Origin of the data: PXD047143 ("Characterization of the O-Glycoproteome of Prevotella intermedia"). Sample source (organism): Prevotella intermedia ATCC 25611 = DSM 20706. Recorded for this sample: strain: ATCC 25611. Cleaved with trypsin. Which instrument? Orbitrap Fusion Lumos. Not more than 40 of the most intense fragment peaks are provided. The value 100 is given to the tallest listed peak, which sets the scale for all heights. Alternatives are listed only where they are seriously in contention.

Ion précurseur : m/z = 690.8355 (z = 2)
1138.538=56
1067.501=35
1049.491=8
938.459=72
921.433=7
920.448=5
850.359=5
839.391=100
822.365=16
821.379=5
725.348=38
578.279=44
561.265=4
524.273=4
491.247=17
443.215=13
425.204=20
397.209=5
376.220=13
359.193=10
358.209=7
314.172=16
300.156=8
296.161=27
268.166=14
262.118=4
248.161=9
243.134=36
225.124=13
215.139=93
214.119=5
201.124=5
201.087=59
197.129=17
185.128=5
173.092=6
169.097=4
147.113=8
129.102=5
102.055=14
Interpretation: ELAEVNFSDQTK
Reliability: 0.99
PTMs: none
Formula: C59H93N15O23
Calculated mass: 1379.6569 Da
Precursor mass error: -0.3 ppm
Matched intensity: 94%
Bond coverage: 10 of 11
Observed mass: 1379.656 Da
Ion assignments: {"147.113": "y1", "248.161": "y2", "376.220": "y3", "491.247": "y4", "578.279": "y5", "725.348": "y6", "839.391": "y7", "938.459": "y8", "1067.501": "y9", "1138.538": "y10", "243.134": "b2", "314.172": "b3", "443.215": "b4", "129.102": "y1-18", "358.209": "y3-18", "359.193": "y3-17", "821.379": "y7-18", "822.365": "y7-17", "920.448": "y8-18", "921.433": "y8-17", "1049.491": "y9-18", "561.265": "y10-17^2", "225.124": "b2-18", "296.161": "b3-18", "425.204": "b4-18", "524.273": "b5-18", "102.055": "a1", "215.139": "a2", "173.092": "int. AE-28", "185.128": "int. LA", "201.087": "int. AE", "214.119": "int. VN", "262.118": "int. NF", "300.156": "int. AEV"}